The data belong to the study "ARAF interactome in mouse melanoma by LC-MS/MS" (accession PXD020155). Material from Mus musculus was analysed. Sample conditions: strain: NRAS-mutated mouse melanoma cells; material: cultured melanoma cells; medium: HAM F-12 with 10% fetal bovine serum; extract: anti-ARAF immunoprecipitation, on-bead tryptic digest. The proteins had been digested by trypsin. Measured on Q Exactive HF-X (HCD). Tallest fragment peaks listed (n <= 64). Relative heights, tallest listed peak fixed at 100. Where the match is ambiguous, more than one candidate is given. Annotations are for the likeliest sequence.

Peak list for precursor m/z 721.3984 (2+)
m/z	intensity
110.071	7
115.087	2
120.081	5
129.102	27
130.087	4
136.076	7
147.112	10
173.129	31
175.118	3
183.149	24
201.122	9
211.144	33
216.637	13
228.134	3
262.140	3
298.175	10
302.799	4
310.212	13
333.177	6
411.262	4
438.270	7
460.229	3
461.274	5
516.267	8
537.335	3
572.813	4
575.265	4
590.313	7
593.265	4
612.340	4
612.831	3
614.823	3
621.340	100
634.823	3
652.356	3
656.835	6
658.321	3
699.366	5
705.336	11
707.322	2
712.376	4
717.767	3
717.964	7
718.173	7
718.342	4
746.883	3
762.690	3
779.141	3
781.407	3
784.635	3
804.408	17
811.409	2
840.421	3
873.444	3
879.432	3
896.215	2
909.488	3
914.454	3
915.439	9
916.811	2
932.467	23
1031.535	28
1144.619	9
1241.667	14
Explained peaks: [(147.112, "y1 +K"), (333.177, "y3 +GE"), (461.274, "y4 +K"), (590.313, "y5 +E"), (705.336, "y6 +D"), (804.408, "y7 +V"), (932.467, "y8 +Q"), (1031.535, "y9 +V"), (516.267, "y9 2+"), (1144.619, "y10 +L"), (572.813, "y10 2+"), (1241.667, "y11 +P"), (621.340, "y11 2+"), (201.122, "b2 +SL"), (298.175, "b3 +P"), (411.262, "b4 +L"), (129.102, "y1-H2O"), (130.087, "y1-NH3"), (914.454, "y8-H2O"), (915.439, "y8-NH3"), (612.340, "y11-H2O 2+"), (612.831, "y11-NH3 2+"), (173.129, "a2"), (183.149, "internal LP-CO"), (211.144, "internal LP"), (228.134, "internal VQ"), (310.212, "internal PLV"), (438.270, "internal PLVQ"), (537.335, "internal PLVQV")]
Assignment: SLPLVQVDEKGEK
Chance of being right: 99%
Mods: none | Matched intensity: 76% | Backbone bonds with an ion: 10 of 12